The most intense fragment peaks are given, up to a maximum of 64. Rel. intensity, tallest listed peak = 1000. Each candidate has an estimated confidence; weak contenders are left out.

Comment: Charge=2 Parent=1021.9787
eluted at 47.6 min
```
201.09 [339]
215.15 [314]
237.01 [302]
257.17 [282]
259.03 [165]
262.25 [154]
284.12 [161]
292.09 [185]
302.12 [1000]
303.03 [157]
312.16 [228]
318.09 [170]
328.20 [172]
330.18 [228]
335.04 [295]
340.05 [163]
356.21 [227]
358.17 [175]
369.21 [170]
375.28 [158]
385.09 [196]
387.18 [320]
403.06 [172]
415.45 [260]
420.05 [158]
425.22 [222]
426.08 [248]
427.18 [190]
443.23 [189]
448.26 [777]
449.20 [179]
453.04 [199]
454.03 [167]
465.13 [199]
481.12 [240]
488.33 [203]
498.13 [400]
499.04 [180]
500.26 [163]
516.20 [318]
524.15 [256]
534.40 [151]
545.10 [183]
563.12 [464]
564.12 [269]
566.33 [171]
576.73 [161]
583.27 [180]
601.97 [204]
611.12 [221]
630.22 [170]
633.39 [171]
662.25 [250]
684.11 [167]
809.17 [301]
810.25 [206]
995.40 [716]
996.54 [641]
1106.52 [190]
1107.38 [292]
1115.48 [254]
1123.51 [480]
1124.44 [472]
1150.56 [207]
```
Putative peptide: GEDITLYQQGEFVDLC(cam)R
Reliability: very strong, 99%
Next best: none
Precursor error: +0.7 ppm
Share of listed intensity explained: 37%
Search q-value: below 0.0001
Species: Bacillus subtilis
Stretches of unproven order: G1-D3, I4-T5, L6-Q8, G10-E11, C16-R17
Peak annotations:
302.12 → b3
448.26 → y3
995.40 → y8
1123.51 → y9
563.12 → y4
498.13 → b5-H2O or y8++
387.18 → a4
516.20 → b5
809.17 → y6
335.04 → y2
662.25 → y5
611.12 → b6-H2O
488.33 → a5
449.20 → y3 M+1
318.09 → y2-NH3
284.12 → b3-H2O

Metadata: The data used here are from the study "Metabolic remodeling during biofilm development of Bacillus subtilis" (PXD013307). Sample: Bacillus subtilis subsp. subtilis NCIB 3610 = ATCC 6051 = DSM 10. The sample: strain: NCIB 3610; material: pellicle biofilm cells; time: 32 h. Proteolysis was carried out with trypsin. Fragmentation | HCD. Fragment tolerance: 0.5 m/z.